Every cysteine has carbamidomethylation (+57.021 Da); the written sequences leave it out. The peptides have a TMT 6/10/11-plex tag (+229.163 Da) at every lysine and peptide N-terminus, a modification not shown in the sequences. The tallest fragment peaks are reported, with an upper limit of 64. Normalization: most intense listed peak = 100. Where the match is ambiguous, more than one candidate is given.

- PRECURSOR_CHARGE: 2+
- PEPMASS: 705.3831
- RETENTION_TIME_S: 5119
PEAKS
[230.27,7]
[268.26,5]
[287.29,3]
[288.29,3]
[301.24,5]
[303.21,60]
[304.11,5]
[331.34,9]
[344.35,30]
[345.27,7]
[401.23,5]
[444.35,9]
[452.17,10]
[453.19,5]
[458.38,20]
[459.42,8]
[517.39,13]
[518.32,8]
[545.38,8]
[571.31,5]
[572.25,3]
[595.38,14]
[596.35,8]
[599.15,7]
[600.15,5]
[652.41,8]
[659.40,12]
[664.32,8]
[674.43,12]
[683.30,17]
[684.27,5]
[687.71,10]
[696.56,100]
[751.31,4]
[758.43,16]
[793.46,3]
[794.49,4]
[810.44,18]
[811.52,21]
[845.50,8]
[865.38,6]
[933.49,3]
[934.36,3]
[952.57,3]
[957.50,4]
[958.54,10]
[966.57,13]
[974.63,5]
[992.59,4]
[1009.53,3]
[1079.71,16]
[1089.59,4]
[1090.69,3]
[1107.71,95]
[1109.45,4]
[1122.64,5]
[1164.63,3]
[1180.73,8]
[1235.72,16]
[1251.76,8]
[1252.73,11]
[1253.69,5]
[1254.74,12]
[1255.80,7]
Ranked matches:
  TLTNVSFDGAR (confidence 99%)
Modified residues: only the fixed ones | Theoretical neutral mass: 1408.7513 Da | Precursor mass error: +0.2 ppm | Matched intensity: 54% | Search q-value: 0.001 | Stretches of unproven order: none
Ion assignments:
303.21	y3
652.41	y6
865.38	y8
966.57	y9
1079.71	y10
331.34	b1
444.35	b2
545.38	b3
659.40	b4
758.43	b5
845.50	b6
992.59	b7
1107.71	b8
1164.63	b9
1235.72	b10
401.23	y4-17
974.63	b7-18
1089.59	b8-18
517.39	a3
696.56	p-18^2

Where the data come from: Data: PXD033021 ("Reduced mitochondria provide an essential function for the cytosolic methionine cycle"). Derived from Paratrimastix pyriformis. Recorded for this sample: material: cells; tmt channels: differential centrifugation subcellular fractions (LOPIT). The sample was digested using trypsin. Fragmentation: CID; instrument: Orbitrap Fusion. MS2 resolution: low (0.5 m/z tolerance).